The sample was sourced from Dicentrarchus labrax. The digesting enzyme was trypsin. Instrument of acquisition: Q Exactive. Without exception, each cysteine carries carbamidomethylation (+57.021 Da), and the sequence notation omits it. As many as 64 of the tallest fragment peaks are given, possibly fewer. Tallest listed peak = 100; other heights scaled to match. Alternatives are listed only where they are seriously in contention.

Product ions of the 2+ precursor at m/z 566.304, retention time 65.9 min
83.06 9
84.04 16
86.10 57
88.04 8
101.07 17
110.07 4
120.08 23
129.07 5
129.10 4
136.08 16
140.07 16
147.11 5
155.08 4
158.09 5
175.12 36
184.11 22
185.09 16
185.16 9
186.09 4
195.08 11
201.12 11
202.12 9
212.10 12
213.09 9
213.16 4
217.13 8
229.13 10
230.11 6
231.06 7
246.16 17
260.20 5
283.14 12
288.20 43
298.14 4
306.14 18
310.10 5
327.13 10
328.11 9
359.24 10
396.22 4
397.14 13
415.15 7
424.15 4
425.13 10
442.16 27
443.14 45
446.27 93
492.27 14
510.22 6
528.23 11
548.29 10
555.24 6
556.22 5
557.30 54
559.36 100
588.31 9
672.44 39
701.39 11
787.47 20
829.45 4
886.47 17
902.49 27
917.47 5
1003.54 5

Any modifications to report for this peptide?
No, none to report.

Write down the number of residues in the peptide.
It has 10 residues.

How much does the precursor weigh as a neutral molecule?
1130.593 Da, the result of (m/z minus 1.00728) times 2.

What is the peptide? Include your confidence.
QTDDIISIAR, probability 99%

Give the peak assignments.
imm Q-NH3: 84.04
imm L/I: 86.10
imm D: 88.04
a1: 101.07
y1-NH3: 158.09
y1: 175.12
int(IS): 201.12
a2: 202.12
b2-H2O: 212.10
b2-NH3: 213.09
y2-NH3: 229.13
b2: 230.11
int(DD): 231.06
y2: 246.16
b3-H2O: 327.13
b3-NH3: 328.11
y3: 359.24
b4-H2O: 442.16
b4-NH3: 443.14
y4: 446.27
b5-H2O: 555.24
b5-NH3: 556.22
precursor-H2O++: 557.30
y5: 559.36
y6: 672.44
y7: 787.47
y8: 902.49
y9: 1003.54

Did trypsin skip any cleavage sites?
None.

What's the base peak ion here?
m/z 559.36: y5, the last 5 residues (ISIAR), charge 1+.